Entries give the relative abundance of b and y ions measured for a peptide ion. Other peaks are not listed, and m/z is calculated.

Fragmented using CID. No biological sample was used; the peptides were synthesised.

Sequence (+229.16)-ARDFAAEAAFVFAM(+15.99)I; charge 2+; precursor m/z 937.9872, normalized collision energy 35
350.1744; I=2 y3,
495.7639; I=2 b7²⁺,
497.2428; I=6 y4,
531.2825; I=4 b8²⁺,
566.8011; I=22 b9²⁺,
572.3354; I=16 b3,
596.3112; I=34 y5,
640.3353; I=46 b10²⁺,
689.8694; I=66 b11²⁺,
719.4038; I=2 b4,
743.3796; I=4 y6,
763.4037; I=68 b12²⁺,
790.4409; I=10 b5,
798.9222; I=100 b13²⁺,
814.4167; I=2 y7,
861.4780; I=8 b6,
872.4399; I=80 b14²⁺,
885.4539; I=4 y8,
990.5206; I=14 b7,
1014.4965; I=2 y9,
1061.5577; I=10 b8,
1132.5948; I=18 b9,
1279.6632; I=20 b10,
1378.7317; I=36 b11,
1525.8000; I=14 b12,
1596.8372; I=8 b13

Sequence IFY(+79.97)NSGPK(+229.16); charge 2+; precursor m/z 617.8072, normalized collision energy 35
261.1598; I=6 b2,
376.2757; I=100 y1,
473.3285; I=53 y2,
487.7309; I=7 y6²⁺,
504.1894; I=42 b3,
530.3500; I=58 y3,
561.2651; I=17 y7²⁺,
705.2643; I=23 b5,
731.4249; I=24 y5,
762.2858; I=13 b6,
859.3386; I=6 b7,
974.4546; I=31 y6,
1121.5229; I=1 y7

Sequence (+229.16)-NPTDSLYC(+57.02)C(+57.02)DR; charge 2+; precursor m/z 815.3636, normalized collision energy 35
344.2131; I=32 b1,
441.2659; I=2 b2,
450.1765; I=2 y3,
542.3136; I=2 b3,
610.2072; I=5 y4,
643.7606; I=2 y10²⁺,
657.3405; I=97 b4,
744.3726; I=8 b5,
773.2705; I=9 y5,
857.4566; I=13 b6,
886.3546; I=4 y6,
973.3866; I=100 y7,
1020.5200; I=13 b7,
1088.4136; I=5 y8,
1180.5505; I=3 b8,
1189.4612; I=4 y9,
1286.5140; I=53 y10,
1455.6082; I=20 b10